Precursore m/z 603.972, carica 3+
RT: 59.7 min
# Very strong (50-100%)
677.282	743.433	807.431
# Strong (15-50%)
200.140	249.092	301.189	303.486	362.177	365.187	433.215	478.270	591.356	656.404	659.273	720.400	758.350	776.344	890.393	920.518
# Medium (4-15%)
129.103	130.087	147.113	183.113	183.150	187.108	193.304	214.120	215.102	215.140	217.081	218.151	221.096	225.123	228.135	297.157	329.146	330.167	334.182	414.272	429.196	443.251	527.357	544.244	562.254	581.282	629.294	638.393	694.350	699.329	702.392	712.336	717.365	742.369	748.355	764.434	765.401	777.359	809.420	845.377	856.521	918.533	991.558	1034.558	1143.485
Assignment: M(ox)TLAEDVNLSELIM(ox)AK
How sure: 0.99
Modified residues: oxidation on M1 and oxidation on M14
Monoisotopic mass: 1808.8900 Da
Explained intensity: 83%
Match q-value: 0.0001
Protein match: 26S proteasome regulatory subunit 4 (Rpt2, P48601)
Residues the ladder does not order: M1-T2
Fragment annotation: y1-18 129.10, y1-17 130.09, y1 147.11, internal DV-28 187.11, y2-18 200.14, internal VN 214.12, internal DV 215.10, internal TL 215.14, internal SE 217.08, y2 218.15, a2 221.10, internal NL 228.14, b2 249.09, y3-64 301.19, internal DVN 329.15, internal LSE 330.17, a3 334.18, b3 362.18, y3 365.19, y4-64 414.27, b4 433.22, internal LSEL 443.25, y4 478.27, y5-64 527.36, b5-18 544.24, b5 562.25, y5 591.36, y6-64 656.40, b6-18 659.27, b6 677.28, y6-18 702.39, y6 720.40, y7-64 743.43, a7 748.36, b7-18 758.35, b7 776.34, y7 807.43, y8-64 856.52, b8 890.39, y8 920.52, y9 1034.56

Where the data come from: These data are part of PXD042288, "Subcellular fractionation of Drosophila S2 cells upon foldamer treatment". The sample was obtained from Drosophila melanogaster. Sample details: material: cultured cells; medium: Schneider's Drosophila medium; time: 48 h. Peptides were generated by digestion with trypsin. Tandem mass spectra were obtained on Q Exactive HF by means of HCD fragmentation.